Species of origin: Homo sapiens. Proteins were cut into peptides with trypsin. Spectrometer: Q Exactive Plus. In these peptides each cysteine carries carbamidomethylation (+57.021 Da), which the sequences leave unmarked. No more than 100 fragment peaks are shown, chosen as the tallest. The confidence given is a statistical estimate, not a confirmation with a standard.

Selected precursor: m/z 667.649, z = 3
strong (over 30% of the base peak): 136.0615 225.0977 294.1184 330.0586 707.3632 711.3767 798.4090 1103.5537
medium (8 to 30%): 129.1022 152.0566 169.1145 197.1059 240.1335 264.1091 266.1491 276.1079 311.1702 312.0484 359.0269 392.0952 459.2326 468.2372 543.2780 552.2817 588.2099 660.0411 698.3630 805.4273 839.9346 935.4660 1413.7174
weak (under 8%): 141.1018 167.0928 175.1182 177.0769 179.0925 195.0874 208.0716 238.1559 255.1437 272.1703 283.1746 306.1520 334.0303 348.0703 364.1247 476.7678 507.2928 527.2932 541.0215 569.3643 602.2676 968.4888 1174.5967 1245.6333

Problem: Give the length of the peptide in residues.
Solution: Its length is 20 residues.

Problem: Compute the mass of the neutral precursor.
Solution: The neutral mass is 1999.925 Da, from (m/z − 1.00728) × 3.

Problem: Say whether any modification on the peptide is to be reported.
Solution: Yes (phosphorylation on S3).

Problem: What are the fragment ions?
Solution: 175.1182 = y1; 272.1703 = y2; 527.2932 = y5; 711.3767 = y7; 798.4090 = y8; 935.4660 = y9; 468.2372 = y9^2; 1103.5537 = y11; 552.2817 = y11^2; 1174.5967 = y12; 1245.6333 = y13; 1413.7174 = y15; 707.3632 = y15^2; 805.4273 = y17^2; 225.0977 = b2; 392.0952 = b3; 602.2676 = b12^2; 255.1437 = y2-NH3; 459.2326 = y9-H2O^2; 543.2780 = y11-H2O^2; 698.3630 = y15-H2O^2; 839.9346 = y18-H3PO4^2; 294.1184 = b3-H3PO4; 968.4888 = b11-H3PO4; 240.1335 = int. PAA; 311.1702 = int. PAAA; 364.1247 = int. S[Phospho]PV; 507.2928 = int. PVPAAA

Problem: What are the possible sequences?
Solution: SHS[Phospho]PVPAAAPAHSPSPASPR
How sure: 99%